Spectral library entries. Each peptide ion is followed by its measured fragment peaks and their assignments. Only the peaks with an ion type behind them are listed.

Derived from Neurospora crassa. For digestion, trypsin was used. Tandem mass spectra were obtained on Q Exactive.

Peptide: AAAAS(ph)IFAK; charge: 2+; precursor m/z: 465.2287
(115.09 999) (a(2))
(120.08 334) (F immonium)
(129.10 349) (y(1)-H2O)
(130.09 154) (y(1)-NH3)
(143.08 591) (b(2))
(147.11 195) (y(1))
(200.14 45) (y(2)-H2O)
(214.12 84) (b(3))
(218.15 176) (y(2))
(365.22 242) (y(3))
(478.30 74) (y(4))
(547.33 150) (y(5)-H3PO4)
(618.36 307) (y(6)-H3PO4)
(689.40 258) (y(7)-H3PO4)
Confidence in the match: firm, 99%

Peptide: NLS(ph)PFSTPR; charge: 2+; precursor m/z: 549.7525
(112.09 277) (R-NH3 immonium)
(120.08 441) (F immonium)
(158.09 210) (y(1)-NH3)
(175.12 999) (y(1))
(200.14 842) (a(2))
(211.11 316) (b(2)-NH3)
(228.13 227) (b(2))
(254.16 920) (y(2)-H2O)
(255.14 311) (y(2)-NH3)
(272.17 377) (y(2))
(297.16 565) (b(3)-H3PO4)
(387.20 307) (y(7)-H3PO4^2+)
(442.24 120) (y(4)-H2O)
(460.25 623) (y(4))
(607.32 459) (y(5))
(704.38 992) (y(6))
(773.40 437) (y(7)-H3PO4)
Confidence in the match: firm, 99%

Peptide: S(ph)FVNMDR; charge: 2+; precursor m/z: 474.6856
(112.09 97) (R-NH3 immonium)
(120.08 519) (F immonium)
(158.09 150) (y(1)-NH3)
(175.12 999) (y(1))
(214.12 62) (int. VN)
(217.10 119) (b(2)-H3PO4)
(273.12 174) (y(2)-NH3)
(287.08 95) (a(2))
(290.15 151) (y(2))
(316.17 652) (b(3)-H3PO4)
(421.19 181) (y(3))
(518.21 190) (y(4)-NH3)
(535.23 887) (y(4))
(634.30 542) (y(5))
(781.37 94) (y(6))
Confidence in the match: firm, 99%

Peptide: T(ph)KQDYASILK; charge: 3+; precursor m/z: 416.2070
(101.07 80) (Q immonium)
(129.10 819) (y(1)-H2O)
(130.09 456) (y(1)-NH3)
(136.08 999) (Y immonium)
(147.11 700) (y(1))
(187.15 92) (y(3)^2+)
(212.14 99) (b(2)-H3PO4)
(260.20 487) (y(2))
(340.20 73) (b(3)-H3PO4)
(455.23 444) (b(4)-H3PO4)
(460.31 224) (y(4))
(531.35 166) (y(5))
(618.29 136) (b(5)-H3PO4)
Confidence in the match: firm, 98%

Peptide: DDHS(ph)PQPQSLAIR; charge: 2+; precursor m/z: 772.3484
(101.07 120) (Q immonium)
(110.07 802) (H immonium)
(112.09 231) (R-NH3 immonium)
(158.09 131) (y(1)-NH3)
(173.13 143) (int. SL-CO)
(175.12 959) (y(1))
(201.12 147) (int. SL)
(226.12 207) (int. PQ)
(288.20 102) (y(2))
(350.11 362) (b(3)-H2O)
(359.24 130) (y(3))
(368.12 269) (b(3))
(437.14 508) (b(4)-H3PO4)
(535.12 139) (b(4))
(608.33 525) (y(11)-H3PO4^2+)
(662.26 129) (b(6)-H3PO4)
(723.36 578) (p-H3PO4^2+)
(784.47 876) (y(7))
(1009.58 999) (y(9))
(1078.60 213) (y(10)-H3PO4)
Confidence in the match: firm, 99%